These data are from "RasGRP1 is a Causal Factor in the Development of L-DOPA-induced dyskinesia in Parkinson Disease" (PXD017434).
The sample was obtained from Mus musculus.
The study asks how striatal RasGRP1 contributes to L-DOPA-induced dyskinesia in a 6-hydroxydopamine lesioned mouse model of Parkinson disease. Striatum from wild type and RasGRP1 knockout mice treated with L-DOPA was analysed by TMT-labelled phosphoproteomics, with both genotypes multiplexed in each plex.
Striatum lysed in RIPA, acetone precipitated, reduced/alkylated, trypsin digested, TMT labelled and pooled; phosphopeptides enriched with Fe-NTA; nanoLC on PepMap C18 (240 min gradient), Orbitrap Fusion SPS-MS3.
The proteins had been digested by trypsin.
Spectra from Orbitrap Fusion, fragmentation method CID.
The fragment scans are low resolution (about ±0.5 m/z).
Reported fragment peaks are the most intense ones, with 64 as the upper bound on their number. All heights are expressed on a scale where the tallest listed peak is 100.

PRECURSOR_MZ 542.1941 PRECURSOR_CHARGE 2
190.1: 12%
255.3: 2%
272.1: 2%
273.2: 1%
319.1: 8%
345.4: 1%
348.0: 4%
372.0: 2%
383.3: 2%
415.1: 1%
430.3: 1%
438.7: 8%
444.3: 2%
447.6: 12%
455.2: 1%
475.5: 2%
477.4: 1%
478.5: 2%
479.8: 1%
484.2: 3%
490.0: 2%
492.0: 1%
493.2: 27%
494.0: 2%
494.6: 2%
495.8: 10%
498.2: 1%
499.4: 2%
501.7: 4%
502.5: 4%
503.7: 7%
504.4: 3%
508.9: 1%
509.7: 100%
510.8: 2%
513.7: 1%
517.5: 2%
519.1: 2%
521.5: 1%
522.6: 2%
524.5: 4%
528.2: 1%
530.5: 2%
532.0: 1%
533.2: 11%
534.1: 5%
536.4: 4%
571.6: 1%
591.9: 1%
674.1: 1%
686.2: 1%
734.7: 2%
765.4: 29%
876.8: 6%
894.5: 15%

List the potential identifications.
  [+42.0106]-M[+15.9949]EPDNS[+79.9663]PR, very strong, 99%

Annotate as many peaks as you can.
* 765.4 = y6
* 383.3 = y6++
* 894.5 = y7
* 447.6 = y7++
* 190.1 = b1
* 319.1 = b2
* 255.3 = y2-NH3
* 536.4 = y4-NH3
* 438.7 = y7-H2O++
* 493.2 = precursor-H3PO4++
* 533.2 = precursor-H2O++

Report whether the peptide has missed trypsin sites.
It has none.